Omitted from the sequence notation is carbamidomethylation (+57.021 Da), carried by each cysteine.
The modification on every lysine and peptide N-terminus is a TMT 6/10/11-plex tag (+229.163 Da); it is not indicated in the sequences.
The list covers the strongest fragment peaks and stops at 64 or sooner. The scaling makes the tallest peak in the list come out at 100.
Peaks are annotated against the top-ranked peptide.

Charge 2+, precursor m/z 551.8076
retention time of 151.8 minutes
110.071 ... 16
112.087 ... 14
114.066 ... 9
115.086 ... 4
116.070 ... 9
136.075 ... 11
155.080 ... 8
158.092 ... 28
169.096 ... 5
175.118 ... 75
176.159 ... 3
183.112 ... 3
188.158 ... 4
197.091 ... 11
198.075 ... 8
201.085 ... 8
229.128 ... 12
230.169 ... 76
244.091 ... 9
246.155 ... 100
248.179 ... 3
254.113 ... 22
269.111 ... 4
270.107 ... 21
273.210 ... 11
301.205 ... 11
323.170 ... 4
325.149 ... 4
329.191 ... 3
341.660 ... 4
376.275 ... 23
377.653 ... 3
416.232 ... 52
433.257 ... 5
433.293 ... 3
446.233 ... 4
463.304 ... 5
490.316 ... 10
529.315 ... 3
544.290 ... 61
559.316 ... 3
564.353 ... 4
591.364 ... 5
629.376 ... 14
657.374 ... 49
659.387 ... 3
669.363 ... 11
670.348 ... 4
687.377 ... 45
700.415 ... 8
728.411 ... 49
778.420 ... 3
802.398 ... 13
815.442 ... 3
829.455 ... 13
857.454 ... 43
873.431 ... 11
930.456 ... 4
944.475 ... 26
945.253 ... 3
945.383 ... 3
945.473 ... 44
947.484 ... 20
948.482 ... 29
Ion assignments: 246.16 is y2, 230.17 is intact tag, 175.12 is y1, 544.29 is b3, 416.23 is b2, 728.41 is b5, 657.37 is b4, 687.38 is y6, 857.45 is b6, 158.09 is y1-NH3, 112.09 is immonium R-NH3, 629.38 is a4, 829.46 is a6, 802.40 is y7, 229.13 is y2-NH3, 273.21 is a1, 301.21 is b1, 669.36 is y6-H2O, 244.09 is int. N[+0.9840]Q, 201.09 is int. AE, 700.42 is a5, 670.35 is y6-NH3, 446.23 is y4, 559.32 is y5
Proposed sequence: AN[+0.9840]QLAEAR
How sure: near certain, 99%
Modifications: deamidation on N2 | Theoretical neutral mass: 1101.5981 Da | Mass error: +2.3 ppm | Share of listed intensity explained: 66% | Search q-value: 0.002 | Stretches of unproven order: none

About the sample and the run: Species of origin: Chlamydomonas reinhardtii. Protease: trypsin. Fragmented by HCD.